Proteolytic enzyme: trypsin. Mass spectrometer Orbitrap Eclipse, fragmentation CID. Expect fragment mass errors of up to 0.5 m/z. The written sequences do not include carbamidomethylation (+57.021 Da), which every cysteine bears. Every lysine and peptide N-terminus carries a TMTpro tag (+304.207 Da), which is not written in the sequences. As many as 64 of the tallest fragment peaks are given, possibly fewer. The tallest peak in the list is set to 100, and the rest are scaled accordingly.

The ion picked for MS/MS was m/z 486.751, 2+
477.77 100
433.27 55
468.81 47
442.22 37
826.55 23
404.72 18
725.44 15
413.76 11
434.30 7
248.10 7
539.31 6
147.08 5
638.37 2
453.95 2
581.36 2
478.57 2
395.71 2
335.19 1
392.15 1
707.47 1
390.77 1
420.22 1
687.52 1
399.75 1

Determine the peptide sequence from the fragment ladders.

A precursor at m/z 486.751 with charge 2+ means a neutral mass of 971.487 Da.

The y series goes from the C-terminus, and its starting value is water plus a proton (19.018):
y 147.08: +128.06 = a gap, perhaps Q, or A + G
y 248.10: +101.02 = T
y 539.31: +291.21 = a gap, perhaps C(+57.02) + M, or Q + Y
Final y -> MH+: 433.18 = E with the terminal +304.21

Starting from a proton (1.007), the b series reads from the N-terminus:
b1 434.30: +433.29 = E with the terminal +304.21
b2 581.36: +147.06 = F
b3 638.37: +57.01 = G
b4 725.44: +87.07 = S
b5 826.55: +101.11 = T
Last b ion to MH+ minus water: 127.93 = a gap, perhaps Q, or A + G

Sequence with mass gaps: EFGST[128.06 Da].

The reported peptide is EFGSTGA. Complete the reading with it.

128.06 = GA (calculated 128.059)
The peptide's calculated mass is 971.488 Da.

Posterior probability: 99%
Assigned peaks: [(147.08, "y2+"), (248.10, "y3+"), (434.30, "b1+"), (477.77, "prec-H2O++"), (539.31, "y6+"), (581.36, "b2+"), (638.37, "b3+"), (725.44, "b4+"), (826.55, "b5+")]